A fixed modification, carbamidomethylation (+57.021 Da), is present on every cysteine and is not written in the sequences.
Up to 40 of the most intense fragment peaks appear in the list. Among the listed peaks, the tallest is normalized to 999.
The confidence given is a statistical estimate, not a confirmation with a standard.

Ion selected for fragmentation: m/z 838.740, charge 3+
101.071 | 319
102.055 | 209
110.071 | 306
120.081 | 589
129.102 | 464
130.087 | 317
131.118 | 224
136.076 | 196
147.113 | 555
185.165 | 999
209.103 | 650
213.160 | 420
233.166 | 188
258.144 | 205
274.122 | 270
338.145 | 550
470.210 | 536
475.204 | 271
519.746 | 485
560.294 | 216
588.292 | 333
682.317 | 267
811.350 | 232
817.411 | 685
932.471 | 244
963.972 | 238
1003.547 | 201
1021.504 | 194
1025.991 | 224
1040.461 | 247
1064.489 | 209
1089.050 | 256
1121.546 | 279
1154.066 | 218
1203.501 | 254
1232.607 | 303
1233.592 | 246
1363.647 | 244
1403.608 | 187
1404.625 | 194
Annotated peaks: y1 +K 147.113, y8 1003.547, y10 +ND 1232.607, y11 +M 1363.647, y11^2 682.317, y16^2 963.972, y18^2 +HI 1089.050, b2 +AH 209.103, b3 +E 338.145, b4 +H 475.204, b5 +I 588.292, b8^2 +FGM(ox) 470.210, b9^2 +V 519.746, y1-18 129.102, y1-17 130.087, y2-17 258.144, a5 560.294, parent-64^3 817.411, internal VL-28 185.165, internal VL 213.160, immonium Q 101.071, immonium E 102.055, immonium H 110.071, immonium F 120.081
Match: AHEHIFGM(ox)VLMNDWSARDIQK, 99%
Modified residues: oxidation on M8
Formula: C110H168N32O32S2
Share of listed intensity explained: 73%
From protein: Fumarylacetoacetase (FAH, P16930)
Residues: 221-241
Organism: Homo sapiens

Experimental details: The sample material stems from Homo sapiens. Sample conditions: method: Q Exactive, LC-MS/MS. Enzyme: trypsin. Fragmentation mode: HCD.